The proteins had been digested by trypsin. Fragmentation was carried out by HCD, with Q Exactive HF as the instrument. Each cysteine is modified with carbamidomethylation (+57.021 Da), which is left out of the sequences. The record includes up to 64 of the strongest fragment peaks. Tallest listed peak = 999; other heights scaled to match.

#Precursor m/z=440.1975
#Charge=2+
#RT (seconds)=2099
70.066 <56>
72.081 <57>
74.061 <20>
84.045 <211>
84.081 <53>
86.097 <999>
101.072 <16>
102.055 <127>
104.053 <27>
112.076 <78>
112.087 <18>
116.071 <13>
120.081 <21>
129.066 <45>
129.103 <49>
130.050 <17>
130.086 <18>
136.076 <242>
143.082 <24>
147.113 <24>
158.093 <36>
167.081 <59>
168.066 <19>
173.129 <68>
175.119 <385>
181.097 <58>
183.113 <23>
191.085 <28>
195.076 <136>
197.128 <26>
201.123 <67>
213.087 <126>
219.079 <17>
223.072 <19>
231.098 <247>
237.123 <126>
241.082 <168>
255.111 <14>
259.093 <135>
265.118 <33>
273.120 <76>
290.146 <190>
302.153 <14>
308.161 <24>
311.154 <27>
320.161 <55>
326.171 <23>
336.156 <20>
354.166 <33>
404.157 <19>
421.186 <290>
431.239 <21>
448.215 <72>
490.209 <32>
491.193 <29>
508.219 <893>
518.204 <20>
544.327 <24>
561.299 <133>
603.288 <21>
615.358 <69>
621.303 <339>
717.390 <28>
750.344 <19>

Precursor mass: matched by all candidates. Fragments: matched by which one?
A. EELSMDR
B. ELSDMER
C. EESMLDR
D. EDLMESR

(A)

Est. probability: 99%
Fragment annotation:
84.045  imm. E-18
86.097  imm. L/I
102.055  a1
104.053  imm. M
112.087  imm. R-17
158.093  y1-17
173.129  int LS-28
175.119  y1
183.113  int LS-18
191.085  int SM-28
201.123  int LS
219.079  int SM
231.098  a2
241.082  b2-18
259.093  b2
273.120  y2-17
290.146  y2
302.153  y5-18^2
311.154  y5^2
354.166  b3-18
404.157  y3-17
421.186  y3
490.209  y4-18
491.193  y4-17
508.219  y4
603.288  y5-18
621.303  y5
750.344  y6